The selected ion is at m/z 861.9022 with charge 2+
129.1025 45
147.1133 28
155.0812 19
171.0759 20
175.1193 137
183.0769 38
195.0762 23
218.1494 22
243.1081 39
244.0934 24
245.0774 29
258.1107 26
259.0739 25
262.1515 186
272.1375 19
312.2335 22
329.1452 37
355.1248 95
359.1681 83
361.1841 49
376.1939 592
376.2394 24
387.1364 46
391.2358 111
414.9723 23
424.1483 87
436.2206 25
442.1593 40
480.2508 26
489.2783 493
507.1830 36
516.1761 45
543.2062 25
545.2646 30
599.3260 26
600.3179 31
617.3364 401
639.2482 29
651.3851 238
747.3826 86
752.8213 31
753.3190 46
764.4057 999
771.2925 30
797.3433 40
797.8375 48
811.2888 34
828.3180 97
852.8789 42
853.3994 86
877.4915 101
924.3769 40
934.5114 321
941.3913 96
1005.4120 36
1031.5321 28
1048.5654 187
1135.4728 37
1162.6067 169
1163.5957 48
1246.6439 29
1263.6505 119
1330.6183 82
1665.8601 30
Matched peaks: 175.1193 -> y1 +R, 262.1515 -> y2 +S, 376.1939 -> y3 +N, 489.2783 -> y4 +I, 617.3364 -> y5 +Q, 764.4057 -> y6 +F, 877.4915 -> y7 +I, 934.5114 -> y8 +G, 1048.5654 -> y9 +N, 1162.6067 -> y10 +N, 1263.6505 -> y11 +T, 359.1681 -> y3-17, 599.3260 -> y5-18, 747.3826 -> y6-17, 1031.5321 -> y9-17, 183.0769 -> b2-18, 355.1248 -> b4-18, 442.1593 -> b5-18, 543.2062 -> b6-18, 771.2925 -> b8-18, 828.3180 -> b9-18, 941.3913 -> b10-18, 853.3994 -> p-17^2, 244.0934 -> int ADG
Top candidate: EADGSTNNGIFQINSR
Est. probability: 99%
Formula: C70H111N23O28 | Mass error: -4.1 ppm | Protein match: Sperm acrosome membrane-associated protein 3 (SPACA3, Q8IXA5) | Residues: 133-148 | Taxon: Homo sapiens | Precursor neutral mass: 1721.790 Da | Order taken from the database: E1-S5

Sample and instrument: Organism of origin: Homo sapiens. Fragmented by HCD.